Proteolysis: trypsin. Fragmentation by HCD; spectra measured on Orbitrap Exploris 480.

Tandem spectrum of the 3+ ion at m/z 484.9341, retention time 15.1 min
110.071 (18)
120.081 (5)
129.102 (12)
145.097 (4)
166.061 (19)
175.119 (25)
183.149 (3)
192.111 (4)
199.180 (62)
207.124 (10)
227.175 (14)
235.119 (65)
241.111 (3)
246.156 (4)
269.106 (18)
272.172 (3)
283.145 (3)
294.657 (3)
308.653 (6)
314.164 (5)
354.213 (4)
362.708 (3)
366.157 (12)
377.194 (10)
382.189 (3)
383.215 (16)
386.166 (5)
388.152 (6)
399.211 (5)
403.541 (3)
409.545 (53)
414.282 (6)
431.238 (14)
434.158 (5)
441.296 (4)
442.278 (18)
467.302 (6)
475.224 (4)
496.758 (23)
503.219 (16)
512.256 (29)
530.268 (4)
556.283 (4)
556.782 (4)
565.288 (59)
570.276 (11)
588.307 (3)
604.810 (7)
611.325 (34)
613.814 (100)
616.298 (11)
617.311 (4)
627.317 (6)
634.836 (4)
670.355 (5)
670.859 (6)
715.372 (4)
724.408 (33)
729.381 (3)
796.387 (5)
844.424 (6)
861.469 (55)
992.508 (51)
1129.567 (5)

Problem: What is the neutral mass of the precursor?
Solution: 1451.780 Da, from (m/z − 1.00728) × 3.

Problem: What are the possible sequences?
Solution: ILPHMHLVEHAR - 99%

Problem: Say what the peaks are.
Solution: y1 175.119, y2 246.156, y3 383.215, y3 2+ 192.111, y4 512.256, y5 611.325, y6 724.408, y6 2+ 362.708, y7 861.469, y7 2+ 431.238, y8 992.508, y8 2+ 496.758, y9 1129.567, y9 2+ 565.288, y9 3+ 377.194, y10 2+ 613.814, y10 3+ 409.545, y11 2+ 670.355, b2 227.175, b6 729.381, y9-H2O 2+ 556.283, y10-H2O 2+ 604.810, a2 199.180, internal PH-CO 207.124, internal PH 235.119, internal HM-CO 241.111, internal HM 269.106, internal PHM 366.157, internal MHL 382.189, internal PHMH 503.219, internal PHMHL 616.298, internal PHMHLV 715.372, H immonium 110.071, y9-H2O 2+ isotope 556.782, y11 2+ isotope 670.859